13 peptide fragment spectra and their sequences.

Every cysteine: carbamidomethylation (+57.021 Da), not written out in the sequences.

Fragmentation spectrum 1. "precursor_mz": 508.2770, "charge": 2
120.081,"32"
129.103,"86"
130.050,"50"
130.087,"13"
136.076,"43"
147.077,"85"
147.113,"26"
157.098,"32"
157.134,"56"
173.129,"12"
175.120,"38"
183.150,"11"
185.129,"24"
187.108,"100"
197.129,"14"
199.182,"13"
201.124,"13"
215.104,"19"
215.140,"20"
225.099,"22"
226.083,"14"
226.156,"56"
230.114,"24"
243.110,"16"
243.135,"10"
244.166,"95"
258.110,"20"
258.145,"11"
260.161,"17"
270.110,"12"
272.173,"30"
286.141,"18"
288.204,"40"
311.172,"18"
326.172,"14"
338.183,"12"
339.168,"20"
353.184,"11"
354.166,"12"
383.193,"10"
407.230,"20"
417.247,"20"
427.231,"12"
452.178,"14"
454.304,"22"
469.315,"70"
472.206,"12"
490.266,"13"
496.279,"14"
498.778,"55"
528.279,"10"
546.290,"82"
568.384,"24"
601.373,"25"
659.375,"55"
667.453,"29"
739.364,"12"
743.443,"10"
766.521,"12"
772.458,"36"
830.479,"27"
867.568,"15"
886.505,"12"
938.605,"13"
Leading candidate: EQVLELER
Chance of being right: 99%
PTMs: none; Elemental formula: C43H74N12O16; Mass error: +4.8 ppm; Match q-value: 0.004; Precursor neutral mass: 1014.539 Da
Fragment ions: y1 (175.120) | a2 (230.114) | b2 (258.110) | b3-H2O (339.168) | y3 (417.247) | y4-H2O (528.279) | y4 (546.290) | y5 (659.375) | y7 (886.505)

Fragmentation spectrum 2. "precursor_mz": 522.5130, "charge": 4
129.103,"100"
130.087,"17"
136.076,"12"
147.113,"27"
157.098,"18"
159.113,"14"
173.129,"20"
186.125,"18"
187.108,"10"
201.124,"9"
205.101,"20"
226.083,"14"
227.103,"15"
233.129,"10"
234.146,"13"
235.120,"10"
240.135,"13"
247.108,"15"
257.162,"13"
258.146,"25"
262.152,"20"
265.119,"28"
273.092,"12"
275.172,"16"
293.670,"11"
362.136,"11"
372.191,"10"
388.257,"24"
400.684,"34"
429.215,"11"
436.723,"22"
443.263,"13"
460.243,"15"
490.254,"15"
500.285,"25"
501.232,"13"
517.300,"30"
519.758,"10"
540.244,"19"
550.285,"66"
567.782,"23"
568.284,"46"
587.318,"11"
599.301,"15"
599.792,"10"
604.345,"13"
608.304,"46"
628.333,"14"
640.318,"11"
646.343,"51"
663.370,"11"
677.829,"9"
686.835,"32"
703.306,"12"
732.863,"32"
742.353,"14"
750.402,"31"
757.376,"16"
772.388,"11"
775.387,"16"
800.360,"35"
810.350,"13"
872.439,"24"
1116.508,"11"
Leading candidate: GKGSLGSQGAKDEPEEELQK
Chance of being right: 99%
PTMs: none; Elemental formula: C86H143N25O35; Mass error: +2.4 ppm; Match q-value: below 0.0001; Precursor neutral mass: 2086.023 Da
Fragment ions: y1-H2O (129.103) | y1-NH3 (130.087) | y1 (147.113) | b2 (186.125) | y2-H2O (257.162) | y2-NH3 (258.146) | y2 (275.172) | int GAKD (372.191) | y3 (388.257) | y7^2 (436.723) | b5 (443.263) | b6 (500.285) | y4 (517.300) | b7 (587.318) | b13-H2O^2 (599.301) | b13-NH3^2 (599.792) | b13^2 (608.304) | y5-H2O (628.333) | y5 (646.343) | y12-H2O^2 (677.829) | y12^2 (686.835) | y13-NH3^2 (742.353) | y6-H2O (757.376) | y6 (775.387) | y7 (872.439) | y9 (1116.508)

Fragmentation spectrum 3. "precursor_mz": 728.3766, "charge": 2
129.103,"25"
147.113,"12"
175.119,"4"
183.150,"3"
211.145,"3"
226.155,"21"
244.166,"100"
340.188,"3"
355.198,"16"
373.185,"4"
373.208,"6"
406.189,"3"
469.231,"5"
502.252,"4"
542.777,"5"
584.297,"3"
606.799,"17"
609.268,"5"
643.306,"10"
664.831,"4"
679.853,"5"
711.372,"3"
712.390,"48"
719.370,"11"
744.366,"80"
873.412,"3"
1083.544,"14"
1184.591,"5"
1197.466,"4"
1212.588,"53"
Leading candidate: RSEQKDPLEEPK
Chance of being right: 99%
PTMs: none; Elemental formula: C61H102N18O23; Mass error: +1.5 ppm; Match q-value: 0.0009; Precursor neutral mass: 1454.739 Da
Fragment ions: y1-H2O (129.103) | y1 (147.113) | int PL-CO (183.150) | int PL (211.145) | y2-H2O (226.155) | y2 (244.166) | int PLE (340.188) | y3-H2O (355.198) | b3 (373.185) | y3 (373.208) | int PLEE (469.231) | y4 (502.252) | b10^2 (606.799) | y6 (712.390) | precursor-H2O^2 (719.370) | b6 (744.366) | b9 (1083.544) | a10 (1184.591) | b10 (1212.588)

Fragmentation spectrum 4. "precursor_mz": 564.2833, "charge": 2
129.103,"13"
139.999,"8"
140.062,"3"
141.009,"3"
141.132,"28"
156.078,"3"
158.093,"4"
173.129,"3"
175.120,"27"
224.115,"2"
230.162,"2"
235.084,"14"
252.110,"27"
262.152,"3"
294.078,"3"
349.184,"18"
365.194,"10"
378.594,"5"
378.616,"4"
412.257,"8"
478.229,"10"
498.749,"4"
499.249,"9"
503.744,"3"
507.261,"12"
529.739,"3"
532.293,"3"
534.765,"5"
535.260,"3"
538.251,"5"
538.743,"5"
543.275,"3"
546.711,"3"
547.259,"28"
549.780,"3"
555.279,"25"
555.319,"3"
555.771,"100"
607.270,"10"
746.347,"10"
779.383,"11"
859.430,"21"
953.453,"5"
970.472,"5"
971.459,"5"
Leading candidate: NHLREESSR
Chance of being right: 99%
PTMs: none; Elemental formula: C44H74N18O17; Mass error: +3.6 ppm; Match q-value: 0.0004; Precursor neutral mass: 1126.552 Da
Fragment ions: y1-NH3 (158.093) | y1 (175.120) | a2 (224.115) | b2-NH3 (235.084) | b2 (252.110) | y2 (262.152) | y3 (349.184) | b3 (365.194) | y4 (478.229) | y8-NH3^2 (498.749) | y8^2 (507.261) | precursor-H2O^2 (555.279) | precursor-NH3^2 (555.771) | y5 (607.270) | y6-NH3 (746.347) | b6 (779.383) | y7-NH3 (859.430) | b8 (953.453)

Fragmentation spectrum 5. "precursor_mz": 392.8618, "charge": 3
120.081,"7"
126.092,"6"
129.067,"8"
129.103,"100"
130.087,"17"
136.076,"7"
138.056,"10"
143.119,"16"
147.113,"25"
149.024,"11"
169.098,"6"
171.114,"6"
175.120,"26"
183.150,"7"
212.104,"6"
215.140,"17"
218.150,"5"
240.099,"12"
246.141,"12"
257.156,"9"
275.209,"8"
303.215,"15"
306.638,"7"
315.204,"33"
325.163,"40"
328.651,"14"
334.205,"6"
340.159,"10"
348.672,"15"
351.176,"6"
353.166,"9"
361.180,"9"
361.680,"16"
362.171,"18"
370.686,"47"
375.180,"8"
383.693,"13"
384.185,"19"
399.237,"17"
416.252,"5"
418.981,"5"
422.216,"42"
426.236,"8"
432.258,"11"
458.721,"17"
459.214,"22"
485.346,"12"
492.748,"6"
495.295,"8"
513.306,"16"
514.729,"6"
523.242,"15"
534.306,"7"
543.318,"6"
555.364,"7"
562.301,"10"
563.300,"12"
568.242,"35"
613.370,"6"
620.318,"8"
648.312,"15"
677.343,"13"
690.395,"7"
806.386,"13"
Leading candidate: LEQENMEKR
Chance of being right: 99%
PTMs: none; Elemental formula: C47H81N15O18S; Mass error: +2.6 ppm; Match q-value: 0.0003; Precursor neutral mass: 1175.564 Da
Fragment ions: y1 (175.120) | a2 (215.140) | y2 (303.215) | y3 (432.258) | y7-H2O^2 (458.721) | y7-NH3^2 (459.214) | y8-H2O^2 (523.242) | y4 (563.300) | y5 (677.343) | y6 (806.386)

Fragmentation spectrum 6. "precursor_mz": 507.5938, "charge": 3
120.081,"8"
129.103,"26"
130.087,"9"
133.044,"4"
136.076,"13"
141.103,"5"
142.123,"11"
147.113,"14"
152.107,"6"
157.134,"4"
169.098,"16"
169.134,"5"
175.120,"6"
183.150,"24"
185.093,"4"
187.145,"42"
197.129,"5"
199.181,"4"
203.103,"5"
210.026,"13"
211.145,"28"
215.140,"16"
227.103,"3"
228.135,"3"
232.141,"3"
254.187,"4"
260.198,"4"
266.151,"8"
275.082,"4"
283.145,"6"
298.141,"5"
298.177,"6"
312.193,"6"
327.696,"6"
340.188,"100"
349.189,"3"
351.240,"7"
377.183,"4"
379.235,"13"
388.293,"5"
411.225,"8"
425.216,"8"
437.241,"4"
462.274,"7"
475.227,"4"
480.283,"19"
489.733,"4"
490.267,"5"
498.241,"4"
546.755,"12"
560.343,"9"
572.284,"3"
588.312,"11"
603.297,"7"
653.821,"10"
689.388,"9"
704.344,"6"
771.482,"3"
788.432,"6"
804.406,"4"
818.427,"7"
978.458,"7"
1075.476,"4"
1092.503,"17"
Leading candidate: LTTINCEEGDKLK
Chance of being right: 99%
PTMs: only the fixed ones; Elemental formula: C63H109N17O24S; Mass error: +2.9 ppm; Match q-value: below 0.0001; Precursor neutral mass: 1519.760 Da
Fragment ions: y1-H2O (129.103) | y1-NH3 (130.087) | Imm-C(cam) (133.044) | y1 (147.113) | a2 (187.145) | b2-H2O (197.129) | b2 (215.140) | y2 (260.198) | b3-H2O (298.177) | y3 (388.293) | y8^2 (489.733) | y9^2 (546.755) | y5 (560.343) | y10^2 (603.297) | y11^2 (653.821) | y6 (689.388) | y12^2 (704.344) | y7 (818.427) | y8 (978.458) | y9-NH3 (1075.476) | y9 (1092.503)

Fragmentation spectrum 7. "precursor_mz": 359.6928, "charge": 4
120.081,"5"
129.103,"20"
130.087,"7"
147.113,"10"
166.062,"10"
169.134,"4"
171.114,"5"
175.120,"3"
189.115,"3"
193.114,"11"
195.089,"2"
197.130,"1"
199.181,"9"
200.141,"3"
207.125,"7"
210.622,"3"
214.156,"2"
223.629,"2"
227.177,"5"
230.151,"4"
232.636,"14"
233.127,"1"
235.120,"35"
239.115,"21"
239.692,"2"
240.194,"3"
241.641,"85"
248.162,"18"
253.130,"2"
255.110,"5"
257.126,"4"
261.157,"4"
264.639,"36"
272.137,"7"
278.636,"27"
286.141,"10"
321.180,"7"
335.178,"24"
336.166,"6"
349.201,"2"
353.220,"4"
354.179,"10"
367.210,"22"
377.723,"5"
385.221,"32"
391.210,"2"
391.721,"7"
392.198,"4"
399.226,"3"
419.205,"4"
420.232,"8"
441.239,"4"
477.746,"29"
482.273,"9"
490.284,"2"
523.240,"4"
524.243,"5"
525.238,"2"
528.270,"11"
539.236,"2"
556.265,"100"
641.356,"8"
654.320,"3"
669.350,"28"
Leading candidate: DRFHLLGDPHTK
Chance of being right: 99%
PTMs: none; Elemental formula: C64H98N20O18; Mass error: +3.7 ppm; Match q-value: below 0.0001; Precursor neutral mass: 1434.742 Da
Fragment ions: Imm-F (120.081) | y1-H2O (129.103) | y1-NH3 (130.087) | y1 (147.113) | int LG (171.114) | y3^2 (193.114) | int LL-CO (199.181) | int PH-CO (207.125) | int LL (227.177) | y2-H2O (230.151) | y4-H2O^2 (232.636) | y4-NH3^2 (233.127) | int PH (235.120) | int HT (239.115) | y4^2 (241.641) | y2 (248.162) | b2-NH3 (255.110) | b2 (272.137) | b4^2 (278.636) | int LGD (286.141) | b5^2 (335.178) | int PHT (336.166) | y3-H2O (367.210) | y3 (385.221) | a3 (391.210) | b6^2 (391.721) | int LLGD (399.226) | b3 (419.205) | b7^2 (420.232) | int RFH (441.239) | b8^2 (477.746) | y4 (482.273) | a4 (528.270) | b4-NH3 (539.236) | b4 (556.265) | a5 (641.356) | y6 (654.320) | b5 (669.350)

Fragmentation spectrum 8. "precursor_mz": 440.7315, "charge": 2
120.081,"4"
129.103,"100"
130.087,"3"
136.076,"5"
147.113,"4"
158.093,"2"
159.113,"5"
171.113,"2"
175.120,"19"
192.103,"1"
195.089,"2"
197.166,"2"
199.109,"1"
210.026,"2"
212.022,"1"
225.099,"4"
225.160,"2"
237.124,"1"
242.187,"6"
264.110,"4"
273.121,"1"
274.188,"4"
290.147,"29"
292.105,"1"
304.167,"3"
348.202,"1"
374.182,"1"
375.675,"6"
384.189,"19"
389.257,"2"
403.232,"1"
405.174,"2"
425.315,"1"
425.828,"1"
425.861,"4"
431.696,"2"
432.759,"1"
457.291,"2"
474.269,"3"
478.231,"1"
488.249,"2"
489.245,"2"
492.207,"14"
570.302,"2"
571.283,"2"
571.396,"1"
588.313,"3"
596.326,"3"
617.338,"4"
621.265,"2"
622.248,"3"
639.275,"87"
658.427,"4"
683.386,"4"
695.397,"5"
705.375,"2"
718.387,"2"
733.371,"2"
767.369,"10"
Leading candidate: IKFSDDR
Chance of being right: 99%
PTMs: none; Elemental formula: C38H61N11O13; Mass error: +3.9 ppm; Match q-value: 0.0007; Precursor neutral mass: 879.448 Da
Fragment ions: Imm-F (120.081) | y1-NH3 (158.093) | y1 (175.120) | b2-NH3 (225.160) | b2 (242.187) | y2-NH3 (273.121) | y2 (290.147) | y6-NH3^2 (375.675) | y6^2 (384.189) | b3 (389.257) | y3 (405.174) | int KFSD (478.231) | y4 (492.207) | y5-H2O (621.265) | y5-NH3 (622.248) | y5 (639.275) | y6 (767.369)

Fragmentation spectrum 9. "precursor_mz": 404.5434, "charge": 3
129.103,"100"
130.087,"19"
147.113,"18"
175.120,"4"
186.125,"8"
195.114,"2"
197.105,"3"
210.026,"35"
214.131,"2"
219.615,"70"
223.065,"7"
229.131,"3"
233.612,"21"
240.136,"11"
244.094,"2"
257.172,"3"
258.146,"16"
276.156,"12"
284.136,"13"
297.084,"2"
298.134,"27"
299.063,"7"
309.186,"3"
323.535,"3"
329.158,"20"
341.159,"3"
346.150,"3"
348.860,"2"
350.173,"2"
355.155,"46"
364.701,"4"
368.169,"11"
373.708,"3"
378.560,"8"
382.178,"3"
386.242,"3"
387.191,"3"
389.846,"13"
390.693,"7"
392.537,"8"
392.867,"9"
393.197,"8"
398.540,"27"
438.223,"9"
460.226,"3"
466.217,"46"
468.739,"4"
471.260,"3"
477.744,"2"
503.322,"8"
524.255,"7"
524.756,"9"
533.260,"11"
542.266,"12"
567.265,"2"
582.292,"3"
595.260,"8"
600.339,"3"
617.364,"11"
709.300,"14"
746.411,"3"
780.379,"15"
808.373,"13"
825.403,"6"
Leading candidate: GRDHENVKEK
Chance of being right: 99%
PTMs: none; Elemental formula: C49H82N18O18; Mass error: +2.4 ppm; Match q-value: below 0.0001; Precursor neutral mass: 1210.608 Da
Fragment ions: y1-H2O (129.103) | y1-NH3 (130.087) | y1 (147.113) | b2-NH3 (197.105) | b2 (214.131) | b4^2 (233.612) | int EN (244.094) | y2-H2O (258.146) | y2 (276.156) | b5^2 (298.134) | y5^2 (309.186) | b3 (329.158) | b6-H2O^2 (346.150) | b6^2 (355.155) | y6-H2O^2 (364.701) | y6^2 (373.708) | y3-H2O (386.242) | precursor-H2O^3 (398.540) | a4 (438.223) | b8-NH3^2 (460.226) | b4 (466.217) | b8^2 (468.739) | int ENVK (471.260) | y4 (503.322) | b9-H2O^2 (524.255) | b9-H2O^2 isotope (524.756) | b9^2 (533.260) | a5 (567.265) | b5 (595.260) | y5-NH3 (600.339) | y5 (617.364) | b6 (709.300) | y6 (746.411) | a7 (780.379) | b7 (808.373)

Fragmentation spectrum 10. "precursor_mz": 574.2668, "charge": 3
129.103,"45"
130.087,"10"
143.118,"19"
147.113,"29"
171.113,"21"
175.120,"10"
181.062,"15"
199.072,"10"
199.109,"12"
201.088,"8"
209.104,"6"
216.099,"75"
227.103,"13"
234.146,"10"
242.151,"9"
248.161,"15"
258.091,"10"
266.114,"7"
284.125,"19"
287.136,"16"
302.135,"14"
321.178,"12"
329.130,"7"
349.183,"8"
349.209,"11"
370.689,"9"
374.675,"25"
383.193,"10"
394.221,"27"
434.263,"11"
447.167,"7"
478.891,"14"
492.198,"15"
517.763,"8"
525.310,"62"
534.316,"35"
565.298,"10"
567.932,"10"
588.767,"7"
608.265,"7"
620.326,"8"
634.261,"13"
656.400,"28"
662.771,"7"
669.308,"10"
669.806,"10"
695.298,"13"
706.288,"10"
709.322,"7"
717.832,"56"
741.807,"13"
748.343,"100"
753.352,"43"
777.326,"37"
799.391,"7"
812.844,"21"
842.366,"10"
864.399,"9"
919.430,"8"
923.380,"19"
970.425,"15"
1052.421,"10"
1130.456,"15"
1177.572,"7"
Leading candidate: SQAPCANKDEADLSSK
Chance of being right: 99%
PTMs: only the fixed ones; Elemental formula: C68H113N21O29S; Mass error: +3.0 ppm; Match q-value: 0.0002; Precursor neutral mass: 1719.779 Da
Fragment ions: y1-H2O (129.103) | y1-NH3 (130.087) | y1 (147.113) | b2-NH3 (199.072) | b2 (216.099) | y2 (234.146) | b3 (287.136) | y3 (321.178) | int APC (329.130) | y4 (434.263) | y13^3 (478.891) | y6 (620.326) | y12^2 (669.308) | y12^2 isotope (669.806) | y13-NH3^2 (709.322) | y13^2 (717.832) | y14^2 (753.352) | y8 (864.399) | y11 (1177.572)

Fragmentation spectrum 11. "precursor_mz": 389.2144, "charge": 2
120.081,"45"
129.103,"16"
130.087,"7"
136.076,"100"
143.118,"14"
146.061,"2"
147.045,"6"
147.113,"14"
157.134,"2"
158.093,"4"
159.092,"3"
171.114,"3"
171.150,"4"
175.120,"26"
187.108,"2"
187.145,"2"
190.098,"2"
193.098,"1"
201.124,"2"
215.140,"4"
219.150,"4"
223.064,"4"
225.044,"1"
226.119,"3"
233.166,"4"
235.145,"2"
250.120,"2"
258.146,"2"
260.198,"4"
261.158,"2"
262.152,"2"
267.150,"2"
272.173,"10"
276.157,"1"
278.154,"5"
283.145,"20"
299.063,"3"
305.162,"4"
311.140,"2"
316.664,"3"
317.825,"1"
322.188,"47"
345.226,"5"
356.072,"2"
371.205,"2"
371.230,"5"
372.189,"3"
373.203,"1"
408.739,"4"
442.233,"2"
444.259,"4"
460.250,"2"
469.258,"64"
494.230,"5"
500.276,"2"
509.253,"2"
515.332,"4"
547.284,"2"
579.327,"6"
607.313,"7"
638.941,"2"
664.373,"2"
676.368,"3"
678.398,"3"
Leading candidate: GLLSEMK
Chance of being right: 90%
PTMs: none; Elemental formula: C33H60N8O11S; Mass error: +5.2 ppm; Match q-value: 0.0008; Precursor neutral mass: 776.414 Da
Fragment ions: y1-H2O (129.103) | y1-NH3 (130.087) | a2 (143.118) | y1 (147.113) | b2 (171.114) | y2 (278.154) | b4 (371.230) | y4 (494.230) | b5 (500.276) | y5 (607.313)

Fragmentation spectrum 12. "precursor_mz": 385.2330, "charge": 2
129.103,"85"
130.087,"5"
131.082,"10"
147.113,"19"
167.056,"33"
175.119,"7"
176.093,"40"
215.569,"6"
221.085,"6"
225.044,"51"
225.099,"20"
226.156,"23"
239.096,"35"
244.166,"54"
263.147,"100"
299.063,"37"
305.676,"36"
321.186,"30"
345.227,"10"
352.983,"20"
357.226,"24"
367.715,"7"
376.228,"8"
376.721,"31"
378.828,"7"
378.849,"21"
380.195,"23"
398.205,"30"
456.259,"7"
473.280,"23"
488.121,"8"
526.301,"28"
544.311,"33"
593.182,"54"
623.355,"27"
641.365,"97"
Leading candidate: KPAGATPK
Chance of being right: 99%
PTMs: none; Elemental formula: C34H60N10O10; Mass error: +2.7 ppm; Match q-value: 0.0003; Precursor neutral mass: 768.451 Da
Fragment ions: y1-H2O (129.103) | y1-NH3 (130.087) | y1 (147.113) | b2 (226.156) | y2 (244.166) | y7^2 (321.186) | precursor-H2O^2 (376.228) | precursor-NH3^2 (376.721) | int PAGAT (398.205) | b6 (526.301) | y6 (544.311) | b7 (623.355) | y7 (641.365)

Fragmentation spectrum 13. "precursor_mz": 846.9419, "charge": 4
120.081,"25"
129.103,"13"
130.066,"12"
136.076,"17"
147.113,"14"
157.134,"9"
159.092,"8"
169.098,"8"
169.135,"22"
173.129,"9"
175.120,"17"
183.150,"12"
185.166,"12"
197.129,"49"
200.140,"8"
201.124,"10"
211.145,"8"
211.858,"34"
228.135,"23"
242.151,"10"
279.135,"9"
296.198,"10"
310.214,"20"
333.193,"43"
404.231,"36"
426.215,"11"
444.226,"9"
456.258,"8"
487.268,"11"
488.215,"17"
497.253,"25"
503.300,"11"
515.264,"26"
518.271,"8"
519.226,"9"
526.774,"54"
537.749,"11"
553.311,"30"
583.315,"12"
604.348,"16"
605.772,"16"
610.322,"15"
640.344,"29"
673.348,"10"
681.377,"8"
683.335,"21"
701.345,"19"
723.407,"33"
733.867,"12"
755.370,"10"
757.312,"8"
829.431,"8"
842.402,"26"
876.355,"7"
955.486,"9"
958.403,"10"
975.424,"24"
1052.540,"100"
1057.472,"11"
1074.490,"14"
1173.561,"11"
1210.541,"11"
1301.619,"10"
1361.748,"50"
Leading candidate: ATM[Oxidation]AQNENVVVQPVVAENIPVIPLSDSPPPSR
Chance of being right: 99%
PTMs: oxidation on M3; Elemental formula: C147H242N40O49S; Mass error: -0.3 ppm; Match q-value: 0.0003; Precursor neutral mass: 3383.738 Da
Fragment ions: y1 (175.120) | int PVV (296.198) | int IPV (310.214) | y4 (456.258) | b5 (519.226) | y10^2 (526.774) | y5 (553.311) | y11^2 (583.315) | int PVVAEN (610.322) | y6 (640.344) | y13^2 (681.377) | y7 (755.370) | y8 (842.402) | b8 (876.355) | y9 (955.486) | b9-NH3 (958.403) | b9 (975.424) | y10 (1052.540) | b10-NH3 (1057.472) | b10 (1074.490) | b11 (1173.561) | b12 (1301.619) | y13 (1361.748)

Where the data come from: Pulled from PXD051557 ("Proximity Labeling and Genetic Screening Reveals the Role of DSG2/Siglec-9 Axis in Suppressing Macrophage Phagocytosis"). In terms of species, the sample is from Homo sapiens. The sample: strain: A375 melanoma cell line; material: cells; extract: streptavidin enrichment of biotinylated proteins. The digest was prepared with trypsin. Data were collected with HCD fragmentation on Q Exactive.